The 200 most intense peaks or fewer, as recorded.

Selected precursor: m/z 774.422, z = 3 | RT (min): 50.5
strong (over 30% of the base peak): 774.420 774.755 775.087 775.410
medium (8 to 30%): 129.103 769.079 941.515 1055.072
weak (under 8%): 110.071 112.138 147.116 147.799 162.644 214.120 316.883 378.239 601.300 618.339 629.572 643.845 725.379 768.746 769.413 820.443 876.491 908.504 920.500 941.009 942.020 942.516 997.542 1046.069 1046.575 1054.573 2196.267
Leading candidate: VNNLEIPLVGNIYILPFGAAR and a calcium ion in place of two protons (+37.947 Da), position not fixed by the fragments
Confidence: unlikely
Other candidates: none
Fragment annotation: 618.34 y6+, 941.01 y17++, 997.54 y18++, 1054.57 y19++, 214.12 b2+, 1046.07 y19-NH3++, 768.75 parent-NH3+++, 774.42 parent+++, 769.08 parent-NH3+++ iso1, 769.41 parent-NH3+++ iso2, 774.76 parent+++ iso1, 775.09 parent+++ iso2, 941.52 y17++ iso1, 942.02 y17++ iso2, 942.52 y17++ iso3, 1046.58 y19-NH3++ iso1, 1055.07 y19++ iso1

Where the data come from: The biological material was derived from Acididesulfobacillus acetoxydans. Recorded for this sample: strain: DSM 29876; material: cells; medium: anoxic basal medium with glycerol and yeast extract; time: mid-exponential phase; treatment: nitrate as electron acceptor (20 mM nitrate). Digestion was done with trypsin. Fragment spectra were generated by HCD and measured on Orbitrap Exploris 480.